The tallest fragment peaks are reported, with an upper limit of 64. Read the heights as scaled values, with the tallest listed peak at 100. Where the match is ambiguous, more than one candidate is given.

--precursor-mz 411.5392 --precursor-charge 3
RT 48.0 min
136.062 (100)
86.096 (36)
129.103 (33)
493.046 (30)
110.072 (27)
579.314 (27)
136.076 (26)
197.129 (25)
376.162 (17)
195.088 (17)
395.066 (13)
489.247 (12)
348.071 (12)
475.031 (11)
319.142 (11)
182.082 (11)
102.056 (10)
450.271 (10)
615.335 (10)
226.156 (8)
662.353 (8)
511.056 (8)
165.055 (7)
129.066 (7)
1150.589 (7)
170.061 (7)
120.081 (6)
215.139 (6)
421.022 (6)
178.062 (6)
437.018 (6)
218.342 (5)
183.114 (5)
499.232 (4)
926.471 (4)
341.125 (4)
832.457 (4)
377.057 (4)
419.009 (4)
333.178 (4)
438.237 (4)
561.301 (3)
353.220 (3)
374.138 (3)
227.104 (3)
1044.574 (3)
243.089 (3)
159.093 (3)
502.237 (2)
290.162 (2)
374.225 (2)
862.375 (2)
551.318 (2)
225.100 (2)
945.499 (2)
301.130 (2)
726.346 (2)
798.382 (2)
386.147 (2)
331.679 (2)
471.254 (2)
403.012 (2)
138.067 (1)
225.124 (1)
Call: EIKPEM(ox)IGHY
Confidence: 99%
Elemental formula: C55H85N13O17S
Calculated mass: 1231.5907 Da
Precursor error: +4.1 ppm
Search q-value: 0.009
From protein: Small ribosomal subunit protein uS19 (RPS15, P62841)
Position in protein: 106-115
Species: Homo sapiens
Residues the ladder does not order: E1-K3, P4-M6
Peaks accounted for:
136.062 (100) [n/a]
86.096 (36) [imm L/I]
129.103 (33) [n/a]
493.046 (30) [n/a]
110.072 (27) [imm H]
579.314 (27) [b5-H2O]
136.076 (26) [imm Y]
197.129 (25) [n/a]
376.162 (17) [y3]
195.088 (17) [n/a]
395.066 (13) [n/a]
489.247 (12) [y4]
348.071 (12) [n/a]
475.031 (11) [n/a]
319.142 (11) [y2]
182.082 (11) [y1]
102.056 (10) [a1]
450.271 (10) [b4-H2O]
615.335 (10) [n/a]
226.156 (8) [n/a]
662.353 (8) [n/a]
511.056 (8) [n/a]
165.055 (7) [n/a]
129.066 (7) [n/a]
1150.589 (7) [n/a]
170.061 (7) [n/a]
120.081 (6) [n/a]
215.139 (6) [a2]
421.022 (6) [n/a]
178.062 (6) [n/a]
437.018 (6) [n/a]
218.342 (5) [n/a]
183.114 (5) [n/a]
499.232 (4) [n/a]
926.471 (4) [y8-CH4SO]
341.125 (4) [n/a]
832.457 (4) [n/a]
377.057 (4) [n/a]
419.009 (4) [n/a]
333.178 (4) [n/a]
438.237 (4) [n/a]
561.301 (3) [n/a]
353.220 (3) [b3-H2O]
374.138 (3) [int. PEM(ox)]
227.104 (3) [n/a]
1044.574 (3) [n/a]
243.089 (3) [n/a]
159.093 (3) [n/a]
502.237 (2) [int. KPEM(ox)]
290.162 (2) [b5-H2O 2+]
374.225 (2) [n/a]
862.375 (2) [y7]
551.318 (2) [n/a]
225.100 (2) [n/a]
945.499 (2) [n/a]
301.130 (2) [y2-H2O]
726.346 (2) [b6-H2O]
798.382 (2) [y7-CH4SO]
386.147 (2) [n/a]
331.679 (2) [n/a]
471.254 (2) [n/a]
403.012 (2) [n/a]
138.067 (1) [n/a]
225.124 (1) [b2-H2O]

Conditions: Sample species: Homo sapiens. Sample conditions: extract: MHC class I immunoprecipitated peptides. The spectra come from peptides that were not subjected to protease digestion. Source instrument: orbitrap.